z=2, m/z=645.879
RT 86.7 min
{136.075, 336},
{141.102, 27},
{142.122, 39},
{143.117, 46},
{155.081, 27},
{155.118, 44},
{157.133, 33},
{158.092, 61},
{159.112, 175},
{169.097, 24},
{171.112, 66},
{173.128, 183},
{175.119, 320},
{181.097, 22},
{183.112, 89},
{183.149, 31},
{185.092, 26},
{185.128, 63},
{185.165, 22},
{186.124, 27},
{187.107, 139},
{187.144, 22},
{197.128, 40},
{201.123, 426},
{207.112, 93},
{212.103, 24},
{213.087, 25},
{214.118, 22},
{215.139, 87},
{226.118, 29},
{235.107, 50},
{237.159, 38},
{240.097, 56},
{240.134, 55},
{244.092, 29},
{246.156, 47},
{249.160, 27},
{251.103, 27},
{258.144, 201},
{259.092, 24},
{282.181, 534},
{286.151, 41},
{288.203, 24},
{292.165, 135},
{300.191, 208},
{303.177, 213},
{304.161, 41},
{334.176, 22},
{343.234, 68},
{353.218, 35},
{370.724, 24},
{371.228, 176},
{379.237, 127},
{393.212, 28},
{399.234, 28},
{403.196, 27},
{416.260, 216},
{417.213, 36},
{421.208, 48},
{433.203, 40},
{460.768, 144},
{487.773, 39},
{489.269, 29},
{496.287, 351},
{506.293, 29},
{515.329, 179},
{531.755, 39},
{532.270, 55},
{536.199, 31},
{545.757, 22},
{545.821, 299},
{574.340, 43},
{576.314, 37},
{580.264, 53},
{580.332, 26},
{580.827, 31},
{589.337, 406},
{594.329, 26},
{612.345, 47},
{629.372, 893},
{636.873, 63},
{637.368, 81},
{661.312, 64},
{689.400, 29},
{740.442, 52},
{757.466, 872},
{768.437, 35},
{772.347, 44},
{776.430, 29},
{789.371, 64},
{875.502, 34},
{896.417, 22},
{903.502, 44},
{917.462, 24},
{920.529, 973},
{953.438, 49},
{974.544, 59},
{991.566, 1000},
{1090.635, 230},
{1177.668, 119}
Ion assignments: [(991.566, "y_9"), (920.529, "y_8"), (629.372, "y_6"), (757.466, "y_7"), (282.181, "b_3-H2O"), (201.123, "b_2"), (589.337, "y_11^2+"), (496.287, "y_9^2+"), (136.075, "Imm-Y"), (175.119, "y_1"), (545.821, "y_10^2+"), (1090.635, "y_10"), (416.260, "y_4"), (303.177, "y_3"), (300.191, "b_3"), (258.144, "internal SVA"), (173.128, "a_2"), (515.329, "y_5"), (371.228, "b_4"), (159.112, "internal SV-CO"), (460.768, "y_8^2+"), (187.107, "internal SV"), (292.165, "internal YK"), (379.237, "y_7^2+"), (1177.668, "y_11"), (207.112, "internal AY-CO"), (183.112, "b_2-H2O"), (637.368, "precursor-NH3^2+"), (343.234, "a_4"), (171.112, "internal VA"), (636.873, "precursor-H2O^2+"), (158.092, "y_1-NH3"), (974.544, "y_9-NH3"), (240.134, "internal SVA-H2O"), (740.442, "y_7-NH3"), (235.107, "internal AY"), (421.208, "internal SVAY"), (612.345, "y_6-NH3"), (246.156, "y_2"), (143.117, "internal VA-CO"), (903.502, "y_8-NH3"), (286.151, "y_3-NH3"), (487.773, "y_9-NH3^2+"), (353.218, "b_4-H2O"), (875.502, "b_8"), (580.827, "y_11-NH3^2+"), (776.430, "b_7"), (399.234, "y_4-NH3"), (186.124, "internal NV-CO"), (580.332, "y_11-H2O^2+"), (169.097, "internal SV-H2O"), (370.724, "y_7-NH3^2+"), (334.176, "internal VAY"), (214.118, "internal NV")]
Proposed sequence: LSVAYKNVIGAR
How sure: 99%
Modifications: none | Formula: C58H99N17O16 | Monoisotopic mass: 1289.7456 Da | Intensity explained: 86% | Backbone bonds with an ion: 11 of 11 | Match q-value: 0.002 | Observed mass: 1289.743 Da | Cleavage: one end was not made by the enzyme | Residues whose order the peaks leave open: none

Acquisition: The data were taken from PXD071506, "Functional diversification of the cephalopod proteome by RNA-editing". Species in the dataset: Homo sapiens and Doryteuthis pealeii. Enzyme: trypsin. MS/MS on Orbitrap Exploris 480, fragmentation by HCD.